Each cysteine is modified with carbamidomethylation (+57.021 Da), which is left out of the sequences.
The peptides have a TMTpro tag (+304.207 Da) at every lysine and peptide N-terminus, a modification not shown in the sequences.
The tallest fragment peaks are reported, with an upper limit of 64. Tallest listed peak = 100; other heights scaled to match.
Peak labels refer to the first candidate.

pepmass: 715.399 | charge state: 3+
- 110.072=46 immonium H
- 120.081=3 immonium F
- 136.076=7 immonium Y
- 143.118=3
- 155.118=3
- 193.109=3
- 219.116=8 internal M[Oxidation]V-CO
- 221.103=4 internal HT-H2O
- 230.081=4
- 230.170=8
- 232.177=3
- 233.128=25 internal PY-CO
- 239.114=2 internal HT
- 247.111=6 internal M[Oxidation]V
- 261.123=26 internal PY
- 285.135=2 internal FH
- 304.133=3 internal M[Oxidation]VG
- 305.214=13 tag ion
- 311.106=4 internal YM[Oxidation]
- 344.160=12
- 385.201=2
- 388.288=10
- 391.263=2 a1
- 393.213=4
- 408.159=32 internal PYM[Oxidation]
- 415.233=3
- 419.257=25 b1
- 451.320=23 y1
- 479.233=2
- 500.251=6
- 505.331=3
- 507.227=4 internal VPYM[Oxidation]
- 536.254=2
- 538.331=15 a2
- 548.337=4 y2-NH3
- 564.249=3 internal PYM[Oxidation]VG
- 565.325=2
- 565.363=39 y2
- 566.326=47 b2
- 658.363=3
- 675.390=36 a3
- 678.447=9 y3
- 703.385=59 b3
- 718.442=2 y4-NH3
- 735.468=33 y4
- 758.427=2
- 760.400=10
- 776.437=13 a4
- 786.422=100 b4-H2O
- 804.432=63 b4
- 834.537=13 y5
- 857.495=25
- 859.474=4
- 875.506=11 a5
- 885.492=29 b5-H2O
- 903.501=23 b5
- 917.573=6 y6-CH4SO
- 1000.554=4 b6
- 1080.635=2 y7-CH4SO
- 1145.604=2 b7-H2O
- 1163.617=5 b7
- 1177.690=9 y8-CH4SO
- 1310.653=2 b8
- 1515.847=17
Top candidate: NFHTVPYM[Oxidation]VGINK
Posterior probability: 99%
Mods: oxidation on M8; Monoisotopic mass: 2143.1745 Da; Matched intensity: 86%; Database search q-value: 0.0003; Organism: Homo sapiens; Observed mass: 2143.175 Da

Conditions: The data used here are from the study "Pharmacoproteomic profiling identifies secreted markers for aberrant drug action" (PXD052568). The sample derives from Homo sapiens. The sample: strain: HepaRG. Cleaved with trypsin.